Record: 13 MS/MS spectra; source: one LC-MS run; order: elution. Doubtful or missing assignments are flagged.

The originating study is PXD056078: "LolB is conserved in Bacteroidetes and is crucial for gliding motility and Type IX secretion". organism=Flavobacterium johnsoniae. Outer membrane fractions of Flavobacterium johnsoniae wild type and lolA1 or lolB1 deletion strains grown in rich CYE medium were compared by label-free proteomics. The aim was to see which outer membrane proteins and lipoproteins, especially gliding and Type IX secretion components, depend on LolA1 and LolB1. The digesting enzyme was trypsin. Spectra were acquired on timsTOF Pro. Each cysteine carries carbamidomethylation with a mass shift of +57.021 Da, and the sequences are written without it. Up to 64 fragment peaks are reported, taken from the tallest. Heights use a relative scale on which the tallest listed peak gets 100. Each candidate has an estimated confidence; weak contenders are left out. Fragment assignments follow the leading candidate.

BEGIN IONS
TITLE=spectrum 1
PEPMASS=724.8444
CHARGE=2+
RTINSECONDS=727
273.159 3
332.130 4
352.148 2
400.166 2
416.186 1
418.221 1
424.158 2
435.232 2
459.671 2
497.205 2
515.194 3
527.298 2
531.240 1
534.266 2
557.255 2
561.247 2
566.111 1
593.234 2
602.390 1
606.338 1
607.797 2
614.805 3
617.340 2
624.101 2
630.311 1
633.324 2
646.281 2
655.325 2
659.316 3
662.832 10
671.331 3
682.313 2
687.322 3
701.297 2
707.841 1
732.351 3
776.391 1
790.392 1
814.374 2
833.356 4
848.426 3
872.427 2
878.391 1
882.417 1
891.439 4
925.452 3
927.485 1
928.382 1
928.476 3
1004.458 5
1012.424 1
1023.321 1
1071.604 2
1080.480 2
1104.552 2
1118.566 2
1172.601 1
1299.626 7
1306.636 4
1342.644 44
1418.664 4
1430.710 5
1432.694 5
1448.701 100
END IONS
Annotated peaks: 617.340 y8 | 732.351 y9 +D | 1004.458 y12 +NTG | 659.316 y15^2 +AEL | 332.130 b3 +MAE | 872.427 y11-H2O | 614.805 y14-H2O^2 | 1299.626 y15-H2O | 928.382 b10-H2O
ID: MAELNTGDGGGGKGGK
Certainty: 90%
Could also be: none close
Chemical formula: C57H97N19O23S; Measured neutral mass: 1447.674 Da

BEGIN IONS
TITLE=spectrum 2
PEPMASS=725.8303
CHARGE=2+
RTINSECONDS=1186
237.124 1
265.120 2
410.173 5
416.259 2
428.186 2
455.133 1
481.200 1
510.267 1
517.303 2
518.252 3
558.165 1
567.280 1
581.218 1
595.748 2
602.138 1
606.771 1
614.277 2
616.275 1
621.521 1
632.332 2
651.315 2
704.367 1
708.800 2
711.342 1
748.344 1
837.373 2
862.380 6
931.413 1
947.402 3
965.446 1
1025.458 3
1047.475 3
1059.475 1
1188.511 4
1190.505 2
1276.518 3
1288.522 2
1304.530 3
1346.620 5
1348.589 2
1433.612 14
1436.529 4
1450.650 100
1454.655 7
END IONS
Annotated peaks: 651.315 y5 | 837.373 y6 +W | 947.402 b7 | 1190.505 b9 +QD | 595.748 b9^2 | 1304.530 b10 +N
ID: NNNRDWFQDNK
Certainty: 90%
Could also be: none close
Chemical formula: C61H87N21O21; Measured neutral mass: 1449.646 Da

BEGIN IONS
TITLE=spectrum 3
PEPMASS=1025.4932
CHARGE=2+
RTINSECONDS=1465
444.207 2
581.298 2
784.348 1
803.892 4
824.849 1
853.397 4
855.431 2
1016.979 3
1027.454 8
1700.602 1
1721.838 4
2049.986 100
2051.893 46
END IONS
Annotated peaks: 803.892 y15^2 | 1721.838 y16 +D | 444.207 b4 | 784.348 b7 +PNE | 1016.979 precursor-NH3^2 | 2049.986 precursor
ID: NTIDPNEVNSLPHNEAGTK
Certainty: 60%
Could also be: none close
Measured neutral mass: 2048.972 Da

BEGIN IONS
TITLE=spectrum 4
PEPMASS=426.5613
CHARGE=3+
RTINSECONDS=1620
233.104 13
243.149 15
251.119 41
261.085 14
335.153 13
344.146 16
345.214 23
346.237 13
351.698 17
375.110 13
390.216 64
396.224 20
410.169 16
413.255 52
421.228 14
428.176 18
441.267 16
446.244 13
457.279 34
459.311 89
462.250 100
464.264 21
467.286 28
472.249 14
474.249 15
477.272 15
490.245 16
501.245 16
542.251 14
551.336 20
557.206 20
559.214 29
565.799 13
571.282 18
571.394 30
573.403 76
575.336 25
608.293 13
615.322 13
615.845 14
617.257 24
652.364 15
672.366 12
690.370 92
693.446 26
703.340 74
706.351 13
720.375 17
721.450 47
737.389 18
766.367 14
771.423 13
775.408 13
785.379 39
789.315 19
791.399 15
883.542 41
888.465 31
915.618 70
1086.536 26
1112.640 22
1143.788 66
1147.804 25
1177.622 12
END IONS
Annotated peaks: 462.250 y4 | 575.336 y5 +I | 690.370 y6 +D | 791.399 y7 +T | 888.465 y8 +P | 565.799 y10^2 +KN | 390.216 b3 +FKN | 703.340 b6 +PTD | 672.366 y6-H2O | 571.282 b5-NH3 | 344.146 DID internal | 428.176 NPTD internal
ID: FKNPTDIDLSK
Certainty: 99%
Could also be: none close
Chemical formula: C57H92N14O19; Protein: Protein BatD (SAMN05444388_10997, A0A1M5S3V5); Residues: 436-446; Taxon: Flavobacterium johnsoniae; Measured neutral mass: 1276.662 Da

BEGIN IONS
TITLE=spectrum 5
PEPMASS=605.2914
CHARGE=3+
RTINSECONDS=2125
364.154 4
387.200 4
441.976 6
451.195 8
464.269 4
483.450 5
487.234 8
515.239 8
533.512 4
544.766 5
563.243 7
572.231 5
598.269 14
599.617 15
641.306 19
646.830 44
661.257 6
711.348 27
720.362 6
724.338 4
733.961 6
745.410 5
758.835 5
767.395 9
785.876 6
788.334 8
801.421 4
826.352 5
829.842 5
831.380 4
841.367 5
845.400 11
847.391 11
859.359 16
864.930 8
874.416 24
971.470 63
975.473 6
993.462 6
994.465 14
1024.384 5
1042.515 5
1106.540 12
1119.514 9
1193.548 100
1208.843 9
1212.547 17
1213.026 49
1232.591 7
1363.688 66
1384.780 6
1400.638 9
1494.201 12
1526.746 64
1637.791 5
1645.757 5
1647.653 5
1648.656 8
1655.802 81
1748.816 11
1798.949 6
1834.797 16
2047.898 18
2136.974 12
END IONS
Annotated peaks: 387.200 y3 +PDR | 993.462 y8 | 1106.540 y9 +I | 646.830 y11^2 +VS | 1363.688 y12 +A | 1526.746 y13 +Y | 1655.802 y14 +E | 544.766 y9-H2O^2 | 1637.791 y14-H2O | 599.617 precursor-NH3^3 | 364.154 AEY internal
ID: SAEYAVSIFTDDKPDR
Certainty: 90%
Could also be: none close
Chemical formula: C79H120N20O29; Protein: Predicted metal-dependent phosphohydrolase, HD superfamily (SAMN05444388_102285, A0A1M5IWW8); Residues: 87-102; Taxon: Flavobacterium johnsoniae; Measured neutral mass: 1812.852 Da

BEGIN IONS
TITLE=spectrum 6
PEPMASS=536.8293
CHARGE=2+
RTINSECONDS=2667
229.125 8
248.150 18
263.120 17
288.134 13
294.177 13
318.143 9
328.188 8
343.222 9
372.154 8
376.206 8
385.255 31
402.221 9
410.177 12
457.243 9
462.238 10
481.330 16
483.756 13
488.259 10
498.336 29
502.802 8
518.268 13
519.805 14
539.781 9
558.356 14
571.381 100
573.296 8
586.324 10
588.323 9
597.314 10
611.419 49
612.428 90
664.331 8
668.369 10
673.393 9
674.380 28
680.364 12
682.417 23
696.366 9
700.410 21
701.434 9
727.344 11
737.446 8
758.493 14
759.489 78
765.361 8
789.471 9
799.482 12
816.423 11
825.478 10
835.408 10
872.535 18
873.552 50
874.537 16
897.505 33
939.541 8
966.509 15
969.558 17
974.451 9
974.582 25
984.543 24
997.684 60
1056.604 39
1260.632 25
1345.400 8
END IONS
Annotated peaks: 385.255 y3 +PLR | 498.336 y4 +I | 611.419 y5 +I | 758.493 y6 +F | 872.535 y7 +N | 462.238 b4
ID: VTNFIIPLR
Certainty: 90%
Could also be: none close
Chemical formula: C51H85N13O12; Measured neutral mass: 1071.644 Da

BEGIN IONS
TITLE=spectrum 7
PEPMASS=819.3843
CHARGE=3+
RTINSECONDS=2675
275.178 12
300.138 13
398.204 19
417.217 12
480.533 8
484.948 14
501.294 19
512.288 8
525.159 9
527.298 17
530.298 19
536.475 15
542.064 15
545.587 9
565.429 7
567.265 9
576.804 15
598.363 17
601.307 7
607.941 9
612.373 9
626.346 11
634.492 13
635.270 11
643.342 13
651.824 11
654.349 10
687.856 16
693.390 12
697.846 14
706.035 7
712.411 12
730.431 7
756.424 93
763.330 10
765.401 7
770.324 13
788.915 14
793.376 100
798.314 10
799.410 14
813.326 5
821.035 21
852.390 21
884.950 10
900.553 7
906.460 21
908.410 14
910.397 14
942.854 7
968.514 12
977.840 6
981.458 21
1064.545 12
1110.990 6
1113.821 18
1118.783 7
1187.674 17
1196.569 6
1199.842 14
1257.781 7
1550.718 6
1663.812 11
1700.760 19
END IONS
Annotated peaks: 793.376 y7 | 906.460 y8 +L | 1700.760 y15 | 643.342 b7 | 756.424 b8 +I | 968.514 b10 +PD | 1550.718 b15 | 1663.812 b16 +L | 635.270 y11-NH3^2 | 398.204 b5-H2O
ID: SGATVLNIPDTTGYCLPEEYGAK
Certainty: 60%
Could also be: none close
Measured neutral mass: 2455.131 Da

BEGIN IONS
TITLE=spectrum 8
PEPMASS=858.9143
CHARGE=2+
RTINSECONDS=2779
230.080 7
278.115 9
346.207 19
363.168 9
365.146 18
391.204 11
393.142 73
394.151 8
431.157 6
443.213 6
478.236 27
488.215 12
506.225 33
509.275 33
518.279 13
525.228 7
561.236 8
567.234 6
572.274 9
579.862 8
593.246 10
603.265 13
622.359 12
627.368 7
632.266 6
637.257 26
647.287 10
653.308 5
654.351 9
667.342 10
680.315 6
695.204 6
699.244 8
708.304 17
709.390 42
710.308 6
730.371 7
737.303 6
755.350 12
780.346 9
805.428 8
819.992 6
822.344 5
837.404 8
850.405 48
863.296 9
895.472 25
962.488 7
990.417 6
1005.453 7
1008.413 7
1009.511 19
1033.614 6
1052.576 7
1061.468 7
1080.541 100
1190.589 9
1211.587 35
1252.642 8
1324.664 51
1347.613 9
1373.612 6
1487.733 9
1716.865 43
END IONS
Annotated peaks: 346.207 y3 +QAK | 509.275 y4 +Y | 622.359 y5 +I | 709.390 y6 +S | 895.472 y7 +W | 1009.511 y8 +N | 1080.541 y9 +A | 1211.587 y10 +M | 1324.664 y11 +L | 1487.733 y12 +Y | 230.080 b3 +DGG | 393.142 b4 +Y | 506.225 b5 +L | 637.257 b6 +M | 708.304 b7 +A | 822.344 b8 +N | 1008.413 b9 +W | 488.215 b5-H2O | 990.417 b9-H2O | 365.146 a4 | 850.405 precursor-NH3^2 | 278.115 GGY internal | 363.168 YQA internal
ID: DGGYLMANWSIYQAK
Certainty: 99%
Could also be: none close
Chemical formula: C78H113N19O23S; Measured neutral mass: 1715.814 Da

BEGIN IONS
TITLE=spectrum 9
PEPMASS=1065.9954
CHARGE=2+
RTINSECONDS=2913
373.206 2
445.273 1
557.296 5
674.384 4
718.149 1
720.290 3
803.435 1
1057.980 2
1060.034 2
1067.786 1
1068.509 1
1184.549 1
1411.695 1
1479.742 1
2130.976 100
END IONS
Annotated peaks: 373.206 y3 +PEK | 557.296 y5 +PS | 803.435 y7 +FV | 1184.549 y10 +DEH | 1411.695 y12 +LN | 720.290 b6 | 2130.976 precursor
ID: (pyro)-QFFENALNDEHFVPSPEK
Certainty: 90%
Could also be: none close
Chemical formula: C98H135N23O31; Protein: Chaperone protein DnaJ (dnaJ, A0A1M5JP39); Residues: 343-360; Taxon: Flavobacterium johnsoniae; Measured neutral mass: 2129.976 Da

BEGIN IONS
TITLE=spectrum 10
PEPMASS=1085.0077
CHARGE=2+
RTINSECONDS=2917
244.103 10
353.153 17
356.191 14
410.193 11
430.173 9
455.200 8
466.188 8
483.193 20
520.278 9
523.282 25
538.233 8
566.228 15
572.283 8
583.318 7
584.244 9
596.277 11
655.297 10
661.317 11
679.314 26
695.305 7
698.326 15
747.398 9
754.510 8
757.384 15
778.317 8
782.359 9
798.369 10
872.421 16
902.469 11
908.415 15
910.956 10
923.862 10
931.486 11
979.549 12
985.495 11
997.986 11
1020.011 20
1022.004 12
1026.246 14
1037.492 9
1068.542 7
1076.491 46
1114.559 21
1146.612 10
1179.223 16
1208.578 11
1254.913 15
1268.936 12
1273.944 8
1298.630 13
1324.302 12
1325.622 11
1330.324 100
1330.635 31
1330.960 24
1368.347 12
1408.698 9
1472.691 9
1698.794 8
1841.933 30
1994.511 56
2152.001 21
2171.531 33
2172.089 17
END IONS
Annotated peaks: 523.282 y4 | 757.384 y6 +SF | 872.421 y7 +D | 985.495 y8 +L | 1114.559 y9 +E | 1472.691 y12 +TQE | 483.193 b4 | 584.244 b5 +T | 798.369 b7 +LT | 566.228 b5-H2O | 679.314 b6-H2O | 908.415 b8-H2O | 1076.491 precursor-NH3^2
ID: TSYMTLTQEELDSFNYVK
Certainty: 99%
Could also be: none close
Chemical formula: C96H145N21O34S; Measured neutral mass: 2168.001 Da

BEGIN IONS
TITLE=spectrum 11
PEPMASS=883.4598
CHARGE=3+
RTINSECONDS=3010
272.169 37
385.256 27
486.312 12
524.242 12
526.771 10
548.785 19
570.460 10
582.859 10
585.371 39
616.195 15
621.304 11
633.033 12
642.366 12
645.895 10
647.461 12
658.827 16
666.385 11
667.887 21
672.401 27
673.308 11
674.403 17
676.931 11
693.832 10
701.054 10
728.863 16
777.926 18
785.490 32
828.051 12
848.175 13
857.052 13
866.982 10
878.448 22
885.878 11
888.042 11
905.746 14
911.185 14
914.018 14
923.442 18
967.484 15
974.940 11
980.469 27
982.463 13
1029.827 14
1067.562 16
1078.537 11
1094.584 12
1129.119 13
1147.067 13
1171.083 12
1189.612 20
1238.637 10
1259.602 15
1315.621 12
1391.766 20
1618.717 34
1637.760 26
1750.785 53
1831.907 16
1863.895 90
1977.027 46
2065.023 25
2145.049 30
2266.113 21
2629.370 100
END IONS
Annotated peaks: 272.169 y2 +PR | 385.256 y3 +L | 486.312 y4 +T | 585.371 y5 +V | 672.401 y6 +S | 785.490 y7 +L | 524.242 b5 | 982.463 b10 | 1315.621 b13 +LYG | 1750.785 b17 | 1863.895 b18 +L | 1078.537 b11-NH3 | 621.304 b12-NH3^2 | 923.442 b18-H2O^2 | 980.469 b19-NH3^2 | 2145.049 b21-H2O
ID: TGDHIVASNSLYGGTYNLLSVTLPR
Certainty: 90%
Could also be: none close
Chemical formula: C117H186N32O38; Protein: O-acetylhomoserine/O-acetylserine sulfhydrylase (Fjoh_1491, A5FJU3); Residues: 99-123; Taxon: Flavobacterium johnsoniae; Measured neutral mass: 2647.358 Da

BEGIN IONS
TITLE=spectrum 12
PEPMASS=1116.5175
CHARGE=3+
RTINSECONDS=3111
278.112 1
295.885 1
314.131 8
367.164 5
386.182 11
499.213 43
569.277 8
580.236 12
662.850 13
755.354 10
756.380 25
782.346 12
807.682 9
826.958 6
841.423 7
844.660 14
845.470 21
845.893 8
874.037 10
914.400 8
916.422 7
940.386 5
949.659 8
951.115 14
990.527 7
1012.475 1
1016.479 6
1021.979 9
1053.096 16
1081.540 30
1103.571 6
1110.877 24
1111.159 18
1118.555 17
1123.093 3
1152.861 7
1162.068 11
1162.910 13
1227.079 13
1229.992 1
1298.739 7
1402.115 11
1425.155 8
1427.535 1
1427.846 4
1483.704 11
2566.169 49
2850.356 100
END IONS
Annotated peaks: 1103.571 y10 | 756.380 y14^2 | 841.423 y16^2 +AV | 1162.068 y21^2 | 2566.169 y23 +DQ | 1425.155 y25^2 +PW | 314.131 b3 +(pyro)-QTT | 499.213 b5 +AN | 782.346 b7 +PW | 367.164 b4-H2O
ID: (pyro)-QTTANPWDQYEDSFAVGTIHNGEISEIVDK
Certainty: 60%
Could also be: none close
Measured neutral mass: 3346.531 Da

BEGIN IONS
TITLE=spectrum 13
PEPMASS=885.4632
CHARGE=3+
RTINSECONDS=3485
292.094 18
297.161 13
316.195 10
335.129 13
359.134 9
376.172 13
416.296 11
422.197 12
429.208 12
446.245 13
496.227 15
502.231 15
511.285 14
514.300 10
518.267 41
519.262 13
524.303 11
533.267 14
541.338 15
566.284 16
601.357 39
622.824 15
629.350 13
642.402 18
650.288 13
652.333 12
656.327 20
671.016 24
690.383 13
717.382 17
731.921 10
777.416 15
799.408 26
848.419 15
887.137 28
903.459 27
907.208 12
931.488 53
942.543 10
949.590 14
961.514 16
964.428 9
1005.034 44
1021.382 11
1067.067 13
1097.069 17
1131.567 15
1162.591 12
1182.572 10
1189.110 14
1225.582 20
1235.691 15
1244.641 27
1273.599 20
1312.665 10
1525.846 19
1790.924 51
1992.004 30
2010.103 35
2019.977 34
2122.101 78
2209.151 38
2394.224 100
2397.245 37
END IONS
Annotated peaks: 416.296 y3 +LKR | 717.382 y6 +DAD | 903.459 y8 +AD | 1131.567 y10 +ID | 566.284 y10^2 | 1244.641 y11 +I | 622.824 y11^2 | 1790.924 y16 | 931.488 y17^2 +A | 1005.034 y18^2 +F | 2122.101 y19 +L | 2209.151 y20 +S | 2394.224 y22 +AN | 446.245 b4 | 533.267 b5 +S | 514.300 y4-NH3 | 1992.004 y18-NH3 | 1189.110 y22-NH3^2 | 429.208 b4-NH3
ID: FLANSLFANYGLVIIDADDADLKR
Certainty: 45%
Could also be: FLANSLFANYGLVILDADDADLKR (confidence 45%)
The sequence fits with Ile and with Leu.
Measured neutral mass: 2653.368 Da